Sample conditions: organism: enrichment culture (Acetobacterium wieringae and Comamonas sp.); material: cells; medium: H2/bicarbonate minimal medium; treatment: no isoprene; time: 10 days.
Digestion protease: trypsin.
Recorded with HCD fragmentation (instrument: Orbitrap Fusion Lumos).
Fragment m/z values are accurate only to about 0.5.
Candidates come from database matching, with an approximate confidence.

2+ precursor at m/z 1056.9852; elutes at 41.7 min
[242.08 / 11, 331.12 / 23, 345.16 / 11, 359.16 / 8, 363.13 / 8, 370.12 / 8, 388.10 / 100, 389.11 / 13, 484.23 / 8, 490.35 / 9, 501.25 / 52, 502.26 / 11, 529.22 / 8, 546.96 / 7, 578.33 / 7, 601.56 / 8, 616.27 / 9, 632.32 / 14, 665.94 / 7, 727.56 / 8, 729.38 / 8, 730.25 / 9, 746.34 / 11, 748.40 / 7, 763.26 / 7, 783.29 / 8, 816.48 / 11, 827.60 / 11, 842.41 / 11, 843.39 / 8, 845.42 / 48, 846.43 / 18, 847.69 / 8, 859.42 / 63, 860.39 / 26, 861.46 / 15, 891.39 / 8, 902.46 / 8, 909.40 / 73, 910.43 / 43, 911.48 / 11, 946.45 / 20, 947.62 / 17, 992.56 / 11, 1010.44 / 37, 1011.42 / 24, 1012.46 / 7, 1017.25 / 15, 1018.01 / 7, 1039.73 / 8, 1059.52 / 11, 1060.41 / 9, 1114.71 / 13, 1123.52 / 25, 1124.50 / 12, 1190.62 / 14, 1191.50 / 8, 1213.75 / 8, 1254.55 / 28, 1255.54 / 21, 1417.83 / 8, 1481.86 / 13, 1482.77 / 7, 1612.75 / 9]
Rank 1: [Carbamyl]-SEAGLMNLMLTPSM[Oxidation]NTSEK
Posterior probability: 85%
Modified residues: carbamylation on the N-terminus and oxidation on M14
Molecular formula: C85H145N23O33S3
Explained intensity: 63%
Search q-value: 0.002
Measured neutral mass: 2111.956 Da
Peak identities: 388.10 [b4] | 909.40 [y8] | 859.42 [b8] | 501.25 [b5] | 910.43 [y8 isotope] | 1010.44 [y9] | 1254.55 [y11] | 860.39 [b8 isotope] | 1123.52 [y10] | 1011.42 [y9 isotope] | 331.12 [b3] | 1255.54 [y11 isotope] | 632.32 [b6] | 389.11 [b4 isotope] | 1124.50 [y10 isotope] | 842.41 [b8-NH3] | 502.26 [b5 isotope] | 242.08 [b2-H2O] | 746.34 [b7] | 345.16 [y3-H2O] | 1612.75 [y14] | 729.38 [b7-NH3] | 891.39 [y8-H2O] | 370.12 [b4-H2O] | 843.39 [b8-NH3 isotope] | 363.13 [y3] | 484.23 [b5-NH3] | 578.33 [y5]